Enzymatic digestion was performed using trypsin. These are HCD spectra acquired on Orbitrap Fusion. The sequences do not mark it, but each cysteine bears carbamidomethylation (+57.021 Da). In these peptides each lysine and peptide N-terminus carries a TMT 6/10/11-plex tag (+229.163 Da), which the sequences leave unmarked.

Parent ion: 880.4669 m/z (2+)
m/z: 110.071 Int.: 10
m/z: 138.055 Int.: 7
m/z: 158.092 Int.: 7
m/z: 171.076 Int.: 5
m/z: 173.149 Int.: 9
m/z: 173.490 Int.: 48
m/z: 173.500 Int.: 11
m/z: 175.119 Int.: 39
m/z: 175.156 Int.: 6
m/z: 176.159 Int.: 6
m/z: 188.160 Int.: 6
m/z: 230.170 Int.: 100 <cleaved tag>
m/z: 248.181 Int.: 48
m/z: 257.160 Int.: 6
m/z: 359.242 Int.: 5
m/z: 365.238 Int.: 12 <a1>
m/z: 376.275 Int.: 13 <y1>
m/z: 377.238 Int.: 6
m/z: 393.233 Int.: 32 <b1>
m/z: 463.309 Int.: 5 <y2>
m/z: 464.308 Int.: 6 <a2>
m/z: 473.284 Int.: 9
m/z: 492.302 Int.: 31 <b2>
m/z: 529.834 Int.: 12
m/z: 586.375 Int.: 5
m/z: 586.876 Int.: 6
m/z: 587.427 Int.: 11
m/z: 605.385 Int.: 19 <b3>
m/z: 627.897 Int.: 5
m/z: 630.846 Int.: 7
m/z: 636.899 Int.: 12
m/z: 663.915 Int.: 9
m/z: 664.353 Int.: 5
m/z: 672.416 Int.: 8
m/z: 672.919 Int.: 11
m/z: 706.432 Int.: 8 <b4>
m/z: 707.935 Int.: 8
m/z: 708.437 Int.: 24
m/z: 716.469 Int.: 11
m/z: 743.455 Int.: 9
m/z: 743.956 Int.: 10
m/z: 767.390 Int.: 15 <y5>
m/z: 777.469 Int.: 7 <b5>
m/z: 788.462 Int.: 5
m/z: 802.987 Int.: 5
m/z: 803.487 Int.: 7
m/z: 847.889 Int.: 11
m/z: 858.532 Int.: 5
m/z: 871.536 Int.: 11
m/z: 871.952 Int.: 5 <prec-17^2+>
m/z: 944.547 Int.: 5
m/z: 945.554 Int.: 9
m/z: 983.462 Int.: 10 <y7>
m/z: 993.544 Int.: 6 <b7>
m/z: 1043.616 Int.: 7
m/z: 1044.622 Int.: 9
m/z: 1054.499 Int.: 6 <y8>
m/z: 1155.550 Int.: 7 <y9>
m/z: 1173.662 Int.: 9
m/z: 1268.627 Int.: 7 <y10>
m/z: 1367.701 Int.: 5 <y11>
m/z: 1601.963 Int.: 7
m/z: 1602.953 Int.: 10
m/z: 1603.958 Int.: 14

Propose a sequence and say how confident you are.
{"YVITATN[Deamidated]SCGSK": "98%"}

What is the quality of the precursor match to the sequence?
The calculated m/z comes out at 880.4687, for an error of -2.0 ppm.

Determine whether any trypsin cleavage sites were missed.
No site was missed.

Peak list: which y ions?
y1, y2, y5, y7, y8, y9, y10 and y11.

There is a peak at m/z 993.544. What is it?
That's b7 at m/z 993.544, in other words the first 7 residues (YVITATN), charge 1+.